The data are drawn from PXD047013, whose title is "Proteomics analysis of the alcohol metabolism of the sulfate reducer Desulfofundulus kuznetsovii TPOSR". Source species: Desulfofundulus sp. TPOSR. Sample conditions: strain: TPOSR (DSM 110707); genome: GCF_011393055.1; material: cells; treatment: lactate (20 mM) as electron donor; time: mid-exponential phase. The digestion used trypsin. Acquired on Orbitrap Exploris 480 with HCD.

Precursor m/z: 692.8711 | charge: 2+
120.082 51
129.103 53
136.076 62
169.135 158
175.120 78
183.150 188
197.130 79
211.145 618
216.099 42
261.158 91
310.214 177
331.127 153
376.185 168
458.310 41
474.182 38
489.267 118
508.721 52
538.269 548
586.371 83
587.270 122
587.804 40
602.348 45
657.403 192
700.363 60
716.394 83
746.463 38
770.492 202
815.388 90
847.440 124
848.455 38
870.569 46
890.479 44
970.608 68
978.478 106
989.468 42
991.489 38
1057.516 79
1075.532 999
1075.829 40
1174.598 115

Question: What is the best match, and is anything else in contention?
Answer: LPVPMMNILN[Deamidated]GGK
Probability: 99%

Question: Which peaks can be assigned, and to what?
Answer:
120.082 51 none
129.103 53 y1-H2O
136.076 62 none
169.135 158 int PV-CO
175.120 78 none
183.150 188 a2
197.130 79 int PV
211.145 618 b2
216.099 42 none
261.158 91 y3
310.214 177 b3
331.127 153 none
376.185 168 y4
458.310 41 none
474.182 38 int PMMN
489.267 118 y5
508.721 52 none
538.269 548 y10²⁺
586.371 83 none
587.270 122 int PMMNI
587.804 40 y11²⁺
602.348 45 y6
657.403 192 none
700.363 60 none
716.394 83 y7
746.463 38 none
770.492 202 none
815.388 90 none
847.440 124 y8
848.455 38 none
870.569 46 none
890.479 44 none
970.608 68 none
978.478 106 y9
989.468 42 none
991.489 38 none
1057.516 79 none
1075.532 999 y10
1075.829 40 none
1174.598 115 y11

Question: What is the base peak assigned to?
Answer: The signal at m/z 1075.532 corresponds to y10, namely the last 10 residues (PMMNILNGGK), charge 1+.

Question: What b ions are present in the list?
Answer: b2 and b3.